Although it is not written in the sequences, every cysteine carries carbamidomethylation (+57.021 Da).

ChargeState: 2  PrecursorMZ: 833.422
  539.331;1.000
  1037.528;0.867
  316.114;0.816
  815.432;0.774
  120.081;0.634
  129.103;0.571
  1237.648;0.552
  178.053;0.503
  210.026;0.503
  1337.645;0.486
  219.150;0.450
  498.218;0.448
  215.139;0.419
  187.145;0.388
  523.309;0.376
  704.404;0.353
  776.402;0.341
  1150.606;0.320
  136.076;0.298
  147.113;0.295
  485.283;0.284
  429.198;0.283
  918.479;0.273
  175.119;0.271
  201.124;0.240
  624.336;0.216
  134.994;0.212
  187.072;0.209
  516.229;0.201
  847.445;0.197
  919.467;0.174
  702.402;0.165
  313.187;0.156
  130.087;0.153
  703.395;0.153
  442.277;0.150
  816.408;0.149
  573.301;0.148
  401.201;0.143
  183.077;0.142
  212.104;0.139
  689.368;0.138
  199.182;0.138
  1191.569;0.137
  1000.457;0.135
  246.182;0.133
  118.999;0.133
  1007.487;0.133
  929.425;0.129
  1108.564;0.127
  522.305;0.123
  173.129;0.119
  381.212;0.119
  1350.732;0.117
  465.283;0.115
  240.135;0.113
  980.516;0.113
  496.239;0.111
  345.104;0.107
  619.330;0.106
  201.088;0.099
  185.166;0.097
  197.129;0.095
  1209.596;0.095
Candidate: [Acetyl]-SADLSIGNEIKDSFK
How sure: high, 99%
Molecular formula: C72H116N18O27; Matched intensity: 37%; Backbone bonds with an ion: 11 of 14; From protein: Protein BZZ1 (BZZ1, P38822); Protein's organism: Saccharomyces cerevisiae; Measured neutral mass: 1664.829 Da
Labelled peaks:
  539.331;1.000 (none)
  1037.528;0.867 (y9)
  316.114;0.816 (b3)
  815.432;0.774 (none)
  120.081;0.634 (Imm-F)
  129.103;0.571 (y1-18)
  1237.648;0.552 (y11)
  178.053;0.503 (none)
  210.026;0.503 (none)
  1337.645;0.486 (none)
  219.150;0.450 (none)
  498.218;0.448 (b5-18)
  215.139;0.419 (none)
  187.145;0.388 (none)
  523.309;0.376 (none)
  704.404;0.353 (none)
  776.402;0.341 (none)
  1150.606;0.320 (y10)
  136.076;0.298 (none)
  147.113;0.295 (y1)
  485.283;0.284 (none)
  429.198;0.283 (b4)
  918.479;0.273 (none)
  175.119;0.271 (none)
  201.124;0.240 (none)
  624.336;0.216 (y5)
  134.994;0.212 (none)
  187.072;0.209 (none)
  516.229;0.201 (b5)
  847.445;0.197 (none)
  919.467;0.174 (none)
  702.402;0.165 (none)
  313.187;0.156 (none)
  130.087;0.153 (y1-17)
  703.395;0.153 (none)
  442.277;0.150 (none)
  816.408;0.149 (none)
  573.301;0.148 (none)
  401.201;0.143 (a4)
  183.077;0.142 (b2-18)
  212.104;0.139 (none)
  689.368;0.138 (none)
  199.182;0.138 (none)
  1191.569;0.137 (none)
  1000.457;0.135 (none)
  246.182;0.133 (none)
  118.999;0.133 (none)
  1007.487;0.133 (none)
  929.425;0.129 (b9)
  1108.564;0.127 (none)
  522.305;0.123 (none)
  173.129;0.119 (none)
  381.212;0.119 (y3)
  1350.732;0.117 (y12)
  465.283;0.115 (none)
  240.135;0.113 (none)
  980.516;0.113 (y8)
  496.239;0.111 (y4)
  345.104;0.107 (none)
  619.330;0.106 (y11(2+))
  201.088;0.099 (b2)
  185.166;0.097 (none)
  197.129;0.095 (none)
  1209.596;0.095 (none)

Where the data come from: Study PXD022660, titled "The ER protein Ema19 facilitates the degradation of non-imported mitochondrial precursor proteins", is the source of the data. The study's record names Chlamydomonas reinhardtii and Saccharomyces cerevisiae. The sample: material: cell lysate; medium: full medium with 2% glucose; extract: GFP-Trap co-immunoprecipitation, on-bead tryptic digest. The peptides result from digestion with trypsin. Recorded on Q Exactive HF. Fragment peaks have been charge-reduced to 1+ wherever their charge could be determined.